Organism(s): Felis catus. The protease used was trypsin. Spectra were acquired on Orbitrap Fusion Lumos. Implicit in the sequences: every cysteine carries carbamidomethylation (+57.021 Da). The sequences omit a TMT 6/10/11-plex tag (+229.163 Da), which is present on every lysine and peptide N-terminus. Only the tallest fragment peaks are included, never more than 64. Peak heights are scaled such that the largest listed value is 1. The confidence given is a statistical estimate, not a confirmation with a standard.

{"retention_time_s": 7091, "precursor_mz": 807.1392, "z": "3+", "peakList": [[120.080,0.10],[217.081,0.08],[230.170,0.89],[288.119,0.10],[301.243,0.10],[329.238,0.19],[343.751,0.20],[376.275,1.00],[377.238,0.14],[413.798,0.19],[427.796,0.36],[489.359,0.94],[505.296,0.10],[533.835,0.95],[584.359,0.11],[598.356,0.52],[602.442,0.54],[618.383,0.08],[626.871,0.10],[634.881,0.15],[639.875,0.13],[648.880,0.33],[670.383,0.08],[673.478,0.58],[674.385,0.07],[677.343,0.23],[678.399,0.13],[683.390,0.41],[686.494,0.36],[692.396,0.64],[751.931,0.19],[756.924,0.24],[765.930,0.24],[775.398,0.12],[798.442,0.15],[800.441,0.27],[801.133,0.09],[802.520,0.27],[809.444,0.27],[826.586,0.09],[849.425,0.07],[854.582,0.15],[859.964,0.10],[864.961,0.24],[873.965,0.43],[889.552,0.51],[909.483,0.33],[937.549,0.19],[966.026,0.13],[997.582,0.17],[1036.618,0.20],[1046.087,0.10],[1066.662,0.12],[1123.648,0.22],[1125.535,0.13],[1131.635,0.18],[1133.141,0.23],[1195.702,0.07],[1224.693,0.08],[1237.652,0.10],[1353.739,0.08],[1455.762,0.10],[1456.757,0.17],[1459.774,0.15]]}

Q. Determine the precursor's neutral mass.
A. It is 2418.396 Da, since (m/z − 1.00728) × 3 gives that value.

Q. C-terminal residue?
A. The residue is lysine (K).

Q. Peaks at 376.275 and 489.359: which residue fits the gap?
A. gap=113.084; residue=leucine or isoleucine (L/I); residue mass=113.084

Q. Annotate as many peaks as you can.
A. 376.275 -> y1; 533.835 -> b6^2+; 489.359 -> y2; 230.170 -> cleaved tag; 692.396 -> b9^2+; 673.478 -> y4; 602.442 -> y3; 598.356 -> b7^2+; 889.552 -> y6; 873.965 -> b12^2+; 683.390 -> b9-H2O^2+; 686.494 -> b2; 427.796 -> b4^2+; 648.880 -> b8^2+; 909.483 -> b13^2+; 809.444 -> b11^2+; 800.441 -> b11-H2O^2+; 802.520 -> y5; 756.924 -> b10-H2O^2+; 765.930 -> b10^2+; 864.961 -> b12-H2O^2+; 1123.648 -> y8; 343.751 -> b2^2+; 1036.618 -> y7; 329.238 -> b1; 854.582 -> b4; 639.875 -> b8-H2O^2+; 966.026 -> b14^2+; 1066.662 -> b6; 288.119 -> internal SEA; 120.080 -> imm F; 1046.087 -> y15^2+; 301.243 -> a1; 801.133 -> p-H2O^3+; 826.586 -> a4; 217.081 -> internal SE; 1353.739 -> y10; 1224.693 -> y9; 1195.702 -> b7

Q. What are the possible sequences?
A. VKPAPDETSFSEALLK
Confidence in the match: 0.99

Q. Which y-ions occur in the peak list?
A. y1, y2, y3, y4, y5, y6, y7, y8, y9, y10 and y15.

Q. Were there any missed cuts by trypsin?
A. There are none.

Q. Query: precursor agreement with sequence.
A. The error is -0.9 ppm, given a calculated m/z of 807.1399.

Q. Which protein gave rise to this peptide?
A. DZF domain-containing protein (ILF2, A0ABI7WRK6), residues 44 to 59.